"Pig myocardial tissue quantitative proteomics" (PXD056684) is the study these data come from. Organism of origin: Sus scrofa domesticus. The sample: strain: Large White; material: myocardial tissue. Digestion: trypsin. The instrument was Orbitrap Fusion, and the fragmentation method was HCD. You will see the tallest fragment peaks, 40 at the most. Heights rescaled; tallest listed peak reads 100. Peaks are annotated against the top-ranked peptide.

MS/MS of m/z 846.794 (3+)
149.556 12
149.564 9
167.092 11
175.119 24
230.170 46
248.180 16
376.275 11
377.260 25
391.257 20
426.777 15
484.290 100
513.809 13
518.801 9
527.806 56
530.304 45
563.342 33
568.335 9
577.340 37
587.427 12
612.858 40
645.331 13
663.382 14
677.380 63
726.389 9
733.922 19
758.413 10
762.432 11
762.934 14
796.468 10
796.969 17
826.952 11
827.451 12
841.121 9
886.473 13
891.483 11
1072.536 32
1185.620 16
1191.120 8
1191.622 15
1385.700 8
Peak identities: y1 = 175.119 | cleaved tag = 230.170 | b2^2 = 391.257 | b3^2 = 426.777 | b4^2 = 484.290 | b5-H2O^2 = 518.801 | b5^2 = 527.806 | y4 = 530.304 | b6-H2O^2 = 568.335 | b6^2 = 577.340 | b1 = 587.427 | b7^2 = 612.858 | y5 = 645.331 | b8^2 = 677.380 | b9^2 = 733.922 | y6 = 758.413 | b10^2 = 762.432 | b10^2 iso1 = 762.934 | b11^2 = 826.952 | b11^2 iso1 = 827.451 | p-NH3^3 = 841.121 | y7 = 886.473 | y9 = 1072.536 | y10 = 1185.620 | y12 = 1385.700
Rank 1: (tmt)-K(tmt)H(cam)ADSVAELGEQIDNLQR (confidence 90%)
Mods: a TMT 6/10/11-plex tag on the N-terminus, a TMT 6/10/11-plex tag on K1 and carbamidomethylation on H2
Chemical formula: C102[13C]8H182N30[15N]2O36
Bond coverage: 15 of 17
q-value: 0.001
Neutral mass: 2537.360 Da
Order taken from the database: N15-Q17